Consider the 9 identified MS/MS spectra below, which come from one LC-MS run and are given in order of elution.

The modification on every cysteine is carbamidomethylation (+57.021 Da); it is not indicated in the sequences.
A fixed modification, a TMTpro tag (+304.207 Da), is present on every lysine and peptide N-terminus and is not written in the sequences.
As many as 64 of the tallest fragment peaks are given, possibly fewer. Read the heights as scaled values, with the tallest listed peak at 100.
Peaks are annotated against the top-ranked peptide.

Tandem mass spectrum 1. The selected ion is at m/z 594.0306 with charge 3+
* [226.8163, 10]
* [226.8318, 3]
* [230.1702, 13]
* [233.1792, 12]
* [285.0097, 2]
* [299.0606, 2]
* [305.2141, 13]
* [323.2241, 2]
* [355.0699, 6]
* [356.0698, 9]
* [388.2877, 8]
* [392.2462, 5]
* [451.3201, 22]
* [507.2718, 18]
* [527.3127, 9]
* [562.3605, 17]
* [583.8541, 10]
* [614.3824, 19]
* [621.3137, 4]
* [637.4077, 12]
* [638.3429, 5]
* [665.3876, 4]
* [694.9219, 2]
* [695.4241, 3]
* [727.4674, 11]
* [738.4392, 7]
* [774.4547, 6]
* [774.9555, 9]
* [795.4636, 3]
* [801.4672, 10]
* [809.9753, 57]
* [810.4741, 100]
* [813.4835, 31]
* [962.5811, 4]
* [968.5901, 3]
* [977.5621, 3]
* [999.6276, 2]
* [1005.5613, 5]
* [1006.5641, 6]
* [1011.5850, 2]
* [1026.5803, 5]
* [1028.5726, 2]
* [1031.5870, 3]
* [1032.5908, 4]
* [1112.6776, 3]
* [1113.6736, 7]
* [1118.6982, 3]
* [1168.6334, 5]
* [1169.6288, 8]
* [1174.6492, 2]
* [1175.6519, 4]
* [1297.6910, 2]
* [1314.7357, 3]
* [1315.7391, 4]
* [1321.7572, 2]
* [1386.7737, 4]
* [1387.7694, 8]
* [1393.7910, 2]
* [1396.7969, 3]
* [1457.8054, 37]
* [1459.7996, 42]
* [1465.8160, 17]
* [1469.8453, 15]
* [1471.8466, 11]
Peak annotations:
mz,ion
451.3201,y1
614.3824,y2
727.4674,y3
637.4077,y5(2+)
694.9219,y6(2+)
392.2462,b1
507.2718,b2
621.3137,b3
527.3127,b4(2+)
583.8541,b5(2+)
665.3876,b6(2+)
305.2141,tag ion
695.4241,y6(2+) iso1
Peptide candidates:
* SDNKLYK: very high, 99%

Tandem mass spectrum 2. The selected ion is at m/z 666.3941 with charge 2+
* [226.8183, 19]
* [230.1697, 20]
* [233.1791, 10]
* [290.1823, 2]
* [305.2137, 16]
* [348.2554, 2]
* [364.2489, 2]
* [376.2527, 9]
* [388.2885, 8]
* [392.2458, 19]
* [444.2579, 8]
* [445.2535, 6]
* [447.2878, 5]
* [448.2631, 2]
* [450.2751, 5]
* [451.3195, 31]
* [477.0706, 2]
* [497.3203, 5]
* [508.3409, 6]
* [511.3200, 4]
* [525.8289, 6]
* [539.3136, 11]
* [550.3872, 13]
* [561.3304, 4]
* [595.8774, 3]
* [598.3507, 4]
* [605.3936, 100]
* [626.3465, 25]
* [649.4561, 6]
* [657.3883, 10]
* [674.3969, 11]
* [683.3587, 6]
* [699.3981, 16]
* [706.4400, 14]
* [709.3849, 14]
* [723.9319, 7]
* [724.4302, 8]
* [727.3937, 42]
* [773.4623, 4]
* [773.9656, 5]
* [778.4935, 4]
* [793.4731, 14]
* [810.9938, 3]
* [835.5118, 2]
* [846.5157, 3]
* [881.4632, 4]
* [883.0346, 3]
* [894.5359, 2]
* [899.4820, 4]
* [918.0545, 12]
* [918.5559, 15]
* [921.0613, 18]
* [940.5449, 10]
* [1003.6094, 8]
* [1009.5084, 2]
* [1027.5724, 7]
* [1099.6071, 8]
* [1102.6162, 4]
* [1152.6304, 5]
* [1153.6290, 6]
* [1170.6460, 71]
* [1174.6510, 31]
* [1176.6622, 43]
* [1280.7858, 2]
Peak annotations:
mz,ion
451.3195,y1
508.3409,y2
605.3936,y3
706.4400,y4
793.4731,y5
940.5449,y6
392.2458,b1
539.3136,b2
626.3465,b3
727.3937,b4
881.4632,b6
709.3849,b4-H2O
364.2489,a1
511.3200,a2
598.3507,a3
699.3981,a4
657.3883,precursor-H2O(2+)
305.2137,tag ion
Peptide candidates:
* SFSTPGK: very high, 99%
Probable second peptide in the scan: AANKGPAEVVK [z=3] - b2 447.2878, y2 550.3872, b3 561.3304, y3 649.4561, y4 778.4935, y7 1003.6094

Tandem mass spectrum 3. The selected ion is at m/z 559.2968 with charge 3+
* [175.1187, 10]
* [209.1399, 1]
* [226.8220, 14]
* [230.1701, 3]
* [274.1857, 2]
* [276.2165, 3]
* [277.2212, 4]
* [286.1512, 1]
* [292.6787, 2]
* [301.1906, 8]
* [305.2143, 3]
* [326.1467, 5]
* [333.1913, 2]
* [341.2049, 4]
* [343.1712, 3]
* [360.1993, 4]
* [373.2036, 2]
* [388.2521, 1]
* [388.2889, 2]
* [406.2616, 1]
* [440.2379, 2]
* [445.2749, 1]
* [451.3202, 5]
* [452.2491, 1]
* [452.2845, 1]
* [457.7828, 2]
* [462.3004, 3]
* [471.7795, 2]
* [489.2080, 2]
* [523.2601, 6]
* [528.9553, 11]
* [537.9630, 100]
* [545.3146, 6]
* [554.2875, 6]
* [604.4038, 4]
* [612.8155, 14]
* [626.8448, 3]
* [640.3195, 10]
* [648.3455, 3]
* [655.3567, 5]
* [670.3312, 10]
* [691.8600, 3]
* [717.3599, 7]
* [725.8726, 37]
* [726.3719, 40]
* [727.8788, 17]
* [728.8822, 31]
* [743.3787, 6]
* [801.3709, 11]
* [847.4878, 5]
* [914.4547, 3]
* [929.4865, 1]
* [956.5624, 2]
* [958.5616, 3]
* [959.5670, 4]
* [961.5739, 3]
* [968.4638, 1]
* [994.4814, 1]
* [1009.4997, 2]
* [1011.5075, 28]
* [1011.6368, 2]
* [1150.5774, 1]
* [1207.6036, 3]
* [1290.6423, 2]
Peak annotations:
mz,ion
175.1187,y1
360.1993,y3
523.2601,y4
670.3312,y5
801.3709,y6
914.4547,y7
1011.5075,y8
612.8155,y10(2+)
452.2491,b1
333.1913,b3(2+)
286.1512,y2-NH3
343.1712,y3-NH3
994.4814,y8-NH3
1150.5774,y9-NH3
1207.6036,y10-NH3
445.2749,b2-CH4SO
648.3455,b3-NH3
373.2036,b4-NH3(2+)
537.9630,precursor-CH4SO(3+)
305.2143,tag ion
Peptide candidates:
* M[+15.9949]GRPLMFYGQR: very high, 99%

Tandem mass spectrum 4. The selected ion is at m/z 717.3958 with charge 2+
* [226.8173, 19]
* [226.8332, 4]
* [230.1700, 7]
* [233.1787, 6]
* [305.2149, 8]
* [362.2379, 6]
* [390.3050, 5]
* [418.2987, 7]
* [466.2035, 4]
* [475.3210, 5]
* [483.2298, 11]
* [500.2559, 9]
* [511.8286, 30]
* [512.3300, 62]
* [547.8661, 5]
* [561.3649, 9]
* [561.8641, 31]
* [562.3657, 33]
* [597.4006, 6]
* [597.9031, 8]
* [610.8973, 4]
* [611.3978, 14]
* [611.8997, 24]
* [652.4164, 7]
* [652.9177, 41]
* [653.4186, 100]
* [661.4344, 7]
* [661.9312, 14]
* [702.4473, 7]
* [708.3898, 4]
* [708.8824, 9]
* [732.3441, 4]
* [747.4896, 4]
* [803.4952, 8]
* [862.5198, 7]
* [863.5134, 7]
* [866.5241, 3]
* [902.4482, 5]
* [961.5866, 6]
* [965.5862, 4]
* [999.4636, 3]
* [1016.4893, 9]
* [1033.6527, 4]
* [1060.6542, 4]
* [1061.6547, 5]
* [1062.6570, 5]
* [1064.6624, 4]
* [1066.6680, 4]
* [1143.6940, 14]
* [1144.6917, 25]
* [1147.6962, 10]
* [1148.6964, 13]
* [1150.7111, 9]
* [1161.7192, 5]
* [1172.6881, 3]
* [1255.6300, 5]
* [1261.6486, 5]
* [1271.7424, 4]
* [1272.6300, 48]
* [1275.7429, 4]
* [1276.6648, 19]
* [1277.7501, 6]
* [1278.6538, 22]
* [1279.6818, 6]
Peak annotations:
mz,ion
500.2559,y4
732.3441,y6
902.4482,y8
1016.4893,y9
418.2987,b1
702.4473,b4
803.4952,b5
483.2298,y4-NH3
999.4636,y9-NH3
390.3050,a1
561.3649,a3
708.3898,precursor-H2O(2+)
708.8824,precursor-NH3(2+)
305.2149,tag ion
Peptide candidates:
* LNGITMPNNR: high, 90%

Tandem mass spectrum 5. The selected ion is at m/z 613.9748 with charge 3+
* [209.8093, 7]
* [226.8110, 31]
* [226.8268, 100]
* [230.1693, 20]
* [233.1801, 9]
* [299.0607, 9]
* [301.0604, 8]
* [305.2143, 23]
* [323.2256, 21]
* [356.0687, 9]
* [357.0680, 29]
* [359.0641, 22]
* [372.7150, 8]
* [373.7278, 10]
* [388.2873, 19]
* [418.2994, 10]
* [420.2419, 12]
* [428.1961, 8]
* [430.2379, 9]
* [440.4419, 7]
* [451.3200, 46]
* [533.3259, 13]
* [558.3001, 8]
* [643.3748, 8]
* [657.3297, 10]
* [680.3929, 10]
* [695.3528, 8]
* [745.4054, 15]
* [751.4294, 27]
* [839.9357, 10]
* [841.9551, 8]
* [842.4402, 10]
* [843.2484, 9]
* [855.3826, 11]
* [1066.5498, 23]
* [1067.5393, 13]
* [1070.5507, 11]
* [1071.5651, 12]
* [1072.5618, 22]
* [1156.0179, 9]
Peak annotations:
mz,ion
430.2379,y4
558.3001,y5
695.3528,y6
855.3826,y7
428.1961,y7(2+)
420.2419,b1
533.3259,b2
680.3929,b3
751.4294,b4
305.2143,tag ion
Peptide candidates:
* DLFAYACHQASPR: very high, 99%

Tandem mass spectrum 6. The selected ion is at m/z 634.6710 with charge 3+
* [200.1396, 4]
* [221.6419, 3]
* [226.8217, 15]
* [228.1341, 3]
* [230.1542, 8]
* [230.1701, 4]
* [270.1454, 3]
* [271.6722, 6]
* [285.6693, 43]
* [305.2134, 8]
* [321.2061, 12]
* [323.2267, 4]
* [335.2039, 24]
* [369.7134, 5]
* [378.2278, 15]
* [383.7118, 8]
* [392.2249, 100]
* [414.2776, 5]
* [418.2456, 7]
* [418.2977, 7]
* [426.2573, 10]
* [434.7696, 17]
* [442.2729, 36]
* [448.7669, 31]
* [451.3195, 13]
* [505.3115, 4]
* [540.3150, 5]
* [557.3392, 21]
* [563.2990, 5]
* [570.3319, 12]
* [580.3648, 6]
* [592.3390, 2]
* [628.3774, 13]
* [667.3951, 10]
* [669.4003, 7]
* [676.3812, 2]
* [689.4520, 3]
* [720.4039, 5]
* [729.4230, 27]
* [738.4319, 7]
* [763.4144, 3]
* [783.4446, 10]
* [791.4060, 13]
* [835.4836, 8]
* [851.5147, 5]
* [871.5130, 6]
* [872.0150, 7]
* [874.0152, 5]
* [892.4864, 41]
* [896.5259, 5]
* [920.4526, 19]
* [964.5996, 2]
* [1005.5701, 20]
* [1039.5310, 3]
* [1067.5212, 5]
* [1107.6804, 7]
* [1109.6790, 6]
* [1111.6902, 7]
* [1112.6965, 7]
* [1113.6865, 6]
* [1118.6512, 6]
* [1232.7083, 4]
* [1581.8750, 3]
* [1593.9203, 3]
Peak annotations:
mz,ion
451.3195,y1
580.3648,y2
667.3951,y3
738.4319,y4
835.4836,y5
418.2456,y5(2+)
563.2990,b2
676.3812,b3
791.4060,b4
920.4526,b5
1067.5212,b6
763.4144,a4
1039.5310,a6
305.2134,tag ion
Peptide candidates:
* EELDEFPASEK: high, 90%
Probable second peptide in the scan: HQVNILYTAPTAIR [z=3] - y5 557.3392, b2 570.3319, y6 628.3774, b3 669.4003, y7 729.4230, b4 783.4446, y8 892.4864, b5 896.5259, y9 1005.5701, y10 1118.6512

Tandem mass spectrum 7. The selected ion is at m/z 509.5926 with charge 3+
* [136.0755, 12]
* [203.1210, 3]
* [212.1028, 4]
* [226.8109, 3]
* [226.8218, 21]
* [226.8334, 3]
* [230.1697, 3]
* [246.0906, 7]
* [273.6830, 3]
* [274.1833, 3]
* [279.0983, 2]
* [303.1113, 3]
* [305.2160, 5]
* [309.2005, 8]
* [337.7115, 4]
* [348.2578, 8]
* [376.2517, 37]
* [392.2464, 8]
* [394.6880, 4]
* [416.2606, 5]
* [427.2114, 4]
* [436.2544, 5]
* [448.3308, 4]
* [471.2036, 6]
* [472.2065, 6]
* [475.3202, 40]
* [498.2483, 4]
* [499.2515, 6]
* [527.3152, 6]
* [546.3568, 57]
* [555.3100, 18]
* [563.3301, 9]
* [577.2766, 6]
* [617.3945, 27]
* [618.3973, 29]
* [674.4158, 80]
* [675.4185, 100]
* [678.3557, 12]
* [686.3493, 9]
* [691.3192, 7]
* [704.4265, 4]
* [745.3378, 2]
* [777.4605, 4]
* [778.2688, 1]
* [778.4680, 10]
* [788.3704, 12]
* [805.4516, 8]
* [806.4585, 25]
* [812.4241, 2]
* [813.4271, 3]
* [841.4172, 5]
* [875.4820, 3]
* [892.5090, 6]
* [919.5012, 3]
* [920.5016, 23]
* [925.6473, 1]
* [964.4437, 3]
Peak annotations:
mz,ion
416.2606,y3
563.3301,y4
678.3557,y5
841.4172,y6
392.2464,b1
555.3100,b2
686.3493,b3
964.4437,b5
527.3152,a2
136.0755,Imm-Y
305.2160,tag ion
Peptide candidates:
* SYMYDFIQR: high, 90%

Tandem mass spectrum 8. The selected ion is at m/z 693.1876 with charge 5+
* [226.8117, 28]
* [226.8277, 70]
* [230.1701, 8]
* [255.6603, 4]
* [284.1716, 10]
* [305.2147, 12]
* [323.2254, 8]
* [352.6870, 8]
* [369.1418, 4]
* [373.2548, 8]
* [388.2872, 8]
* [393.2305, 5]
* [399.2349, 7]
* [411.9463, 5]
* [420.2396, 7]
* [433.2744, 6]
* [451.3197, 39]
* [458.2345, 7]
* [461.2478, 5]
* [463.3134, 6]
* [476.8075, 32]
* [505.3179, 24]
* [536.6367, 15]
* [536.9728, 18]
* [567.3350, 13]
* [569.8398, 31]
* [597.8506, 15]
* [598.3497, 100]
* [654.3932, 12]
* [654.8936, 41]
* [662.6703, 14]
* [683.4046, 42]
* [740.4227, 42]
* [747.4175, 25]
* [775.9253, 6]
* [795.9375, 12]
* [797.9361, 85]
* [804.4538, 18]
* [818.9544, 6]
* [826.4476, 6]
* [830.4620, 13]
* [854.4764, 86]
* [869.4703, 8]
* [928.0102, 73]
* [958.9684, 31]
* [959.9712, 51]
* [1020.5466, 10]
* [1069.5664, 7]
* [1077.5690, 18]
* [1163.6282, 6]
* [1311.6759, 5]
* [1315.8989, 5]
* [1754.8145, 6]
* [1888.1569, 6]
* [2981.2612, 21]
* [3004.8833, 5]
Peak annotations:
mz,ion
373.2548,y3
255.6603,y4(2+)
567.3350,y5
284.1716,y5(2+)
747.4175,y13(2+)
797.9361,y14(2+)
854.4764,y15(2+)
928.0102,y16(2+)
1077.5690,y19(2+)
433.2744,b2
476.8075,b4(2+)
505.3179,b5(2+)
569.8398,b6(2+)
598.3497,b7(2+)
654.8936,b8(2+)
683.4046,b9(2+)
740.4227,b10(2+)
804.4538,b11(2+)
795.9375,b11-NH3(2+)
869.4703,b12-NH3(2+)
399.2349,internal IRE
305.2147,tag ion
Peptide candidates:
* GASKGEGLGNQFLTNIRETEAIGHVVR: very high, 99%

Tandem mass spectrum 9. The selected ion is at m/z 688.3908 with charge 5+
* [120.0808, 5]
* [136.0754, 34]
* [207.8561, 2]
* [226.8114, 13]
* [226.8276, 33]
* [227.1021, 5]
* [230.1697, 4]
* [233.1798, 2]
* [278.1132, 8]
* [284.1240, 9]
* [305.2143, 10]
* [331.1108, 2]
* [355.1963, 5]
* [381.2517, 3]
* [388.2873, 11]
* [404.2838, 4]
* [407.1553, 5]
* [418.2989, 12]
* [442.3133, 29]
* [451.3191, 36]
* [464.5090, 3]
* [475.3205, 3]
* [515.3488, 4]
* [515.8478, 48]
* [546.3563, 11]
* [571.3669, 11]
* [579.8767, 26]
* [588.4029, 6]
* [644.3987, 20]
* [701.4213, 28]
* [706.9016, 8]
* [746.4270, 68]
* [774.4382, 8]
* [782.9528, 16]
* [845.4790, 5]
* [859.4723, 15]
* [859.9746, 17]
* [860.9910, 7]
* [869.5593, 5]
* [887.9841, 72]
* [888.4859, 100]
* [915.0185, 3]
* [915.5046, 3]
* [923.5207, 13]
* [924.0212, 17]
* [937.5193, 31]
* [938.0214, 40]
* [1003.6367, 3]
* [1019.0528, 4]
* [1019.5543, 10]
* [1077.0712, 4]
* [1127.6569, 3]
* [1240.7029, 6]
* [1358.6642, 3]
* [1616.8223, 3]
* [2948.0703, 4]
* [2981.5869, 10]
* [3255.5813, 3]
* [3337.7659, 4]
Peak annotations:
mz,ion
451.3191,y1
442.3133,y2(2+)
515.8478,y3(2+)
579.8767,y4(2+)
644.3987,y5(2+)
701.4213,y6(2+)
782.9528,y7(2+)
860.9910,y9(2+)
418.2989,b1
546.3563,b2
746.4270,b10(2+)
859.4723,b12(2+)
887.9841,b13(2+)
937.5193,b14(2+)
1019.0528,b15(2+)
571.3669,y4-NH3(2+)
774.4382,y7-NH3(2+)
227.1021,internal PE
278.1132,internal YN
284.1240,internal PEG
407.1553,internal YNE
120.0808,Imm-F
136.0754,Imm-Y
305.2143,tag ion
859.9746,b12(2+) iso1
888.4859,b13(2+) iso1
938.0214,b14(2+) iso1
Peptide candidates:
* IQLYVARDDLPEGVYNEQFKK: very high, 99%

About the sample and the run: Digest: trypsin. Instrument | Orbitrap Fusion Lumos.